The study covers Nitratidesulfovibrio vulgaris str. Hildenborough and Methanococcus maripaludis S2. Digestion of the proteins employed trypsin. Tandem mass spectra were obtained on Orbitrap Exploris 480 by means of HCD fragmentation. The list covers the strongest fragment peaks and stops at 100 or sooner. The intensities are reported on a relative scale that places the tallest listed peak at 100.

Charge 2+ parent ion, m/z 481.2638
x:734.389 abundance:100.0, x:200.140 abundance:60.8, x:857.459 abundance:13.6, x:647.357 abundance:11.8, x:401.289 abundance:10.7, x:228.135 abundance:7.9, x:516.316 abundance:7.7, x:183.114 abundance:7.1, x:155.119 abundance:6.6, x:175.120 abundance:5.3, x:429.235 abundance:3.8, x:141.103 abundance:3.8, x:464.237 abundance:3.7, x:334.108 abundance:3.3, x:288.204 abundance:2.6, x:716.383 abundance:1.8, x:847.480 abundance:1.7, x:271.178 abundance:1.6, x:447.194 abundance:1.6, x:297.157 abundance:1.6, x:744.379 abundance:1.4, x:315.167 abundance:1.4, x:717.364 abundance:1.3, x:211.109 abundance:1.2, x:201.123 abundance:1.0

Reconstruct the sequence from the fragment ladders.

The neutral mass is 960.513 Da for the 2+ precursor at m/z 481.2638.

y series, C-terminal end first, starting from the mass of water plus a proton (19.018):
y1 175.120: +156.102 = R
y2 288.204: +113.084 = L/I
y3 401.289: +113.085 = L/I
y4 516.316: +115.027 = D
y5 647.357: +131.041 = M
y6 734.389: +87.032 = S
y7 847.480: +113.091 = L/I
MH+ minus the last y ion: 114.04 = N

b ions, from the N-terminus, starting at a proton (1.007):
b2 228.135: +227.128 = a gap that may be A + R, or L/I + N, or Q + V (this step gives no order)
b3 315.167: +87.032 = S

NISMDILR, calculated mass 960.506 Da, is the peptide that was matched. The ladders do not distinguish L from I.

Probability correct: 99%
Marked peaks: [(175.120, "y1"), (288.204, "y2"), (401.289, "y3"), (516.316, "y4"), (647.357, "y5"), (734.389, "y6"), (847.480, "y7"), (228.135, "b2"), (315.167, "b3"), (271.178, "y2-NH3"), (716.383, "y6-H2O"), (717.364, "y6-NH3"), (211.109, "b2-NH3"), (297.157, "b3-H2O"), (200.140, "a2"), (183.114, "int. IS-H2O"), (201.123, "int. IS"), (334.108, "int. SMD"), (447.194, "int. ISMD")]